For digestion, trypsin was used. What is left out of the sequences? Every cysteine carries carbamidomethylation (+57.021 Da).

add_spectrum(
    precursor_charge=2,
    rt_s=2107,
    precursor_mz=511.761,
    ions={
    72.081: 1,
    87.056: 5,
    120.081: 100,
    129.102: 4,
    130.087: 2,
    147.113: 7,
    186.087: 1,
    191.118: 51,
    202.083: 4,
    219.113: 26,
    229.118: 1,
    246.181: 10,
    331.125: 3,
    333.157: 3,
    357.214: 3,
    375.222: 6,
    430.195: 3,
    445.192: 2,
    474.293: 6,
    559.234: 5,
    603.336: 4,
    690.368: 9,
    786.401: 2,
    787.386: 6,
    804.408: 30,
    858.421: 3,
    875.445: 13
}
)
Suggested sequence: FANSEVEVK - 0.99
Mods: none; Chemical formula: C45H71N11O16; Cleavages seen: 8 of 8; Protein: Carboxypeptidase A1 (CPA1, P15085); Taxon: Homo sapiens; Precursor neutral mass: 1021.507 Da; Order not fixed by the main ion series: none
Ion assignments:
* 120.08 = imm(F)
* 191.12 = a2+
* 804.41 = y7+
* 219.11 = b2+
* 875.45 = y8+
* 246.18 = y2+
* 690.37 = y6+
* 147.11 = y1+
* 474.29 = y4+
* 787.39 = y7-NH3+
* 375.22 = y3+
* 87.06 = imm(N)
* 603.34 = y5+
* 129.10 = y1-H2O+
* 202.08 = internal NS
* 357.21 = y3-H2O+
* 331.13 = internal NSE
* 333.16 = b3+
* 430.20 = internal NSEV
* 858.42 = y8-NH3+
* 786.40 = y7-H2O+
* 130.09 = y1-NH3+
* 445.19 = internal SEVE
* 72.08 = imm(V)
* 186.09 = internal AN
* 229.12 = internal EV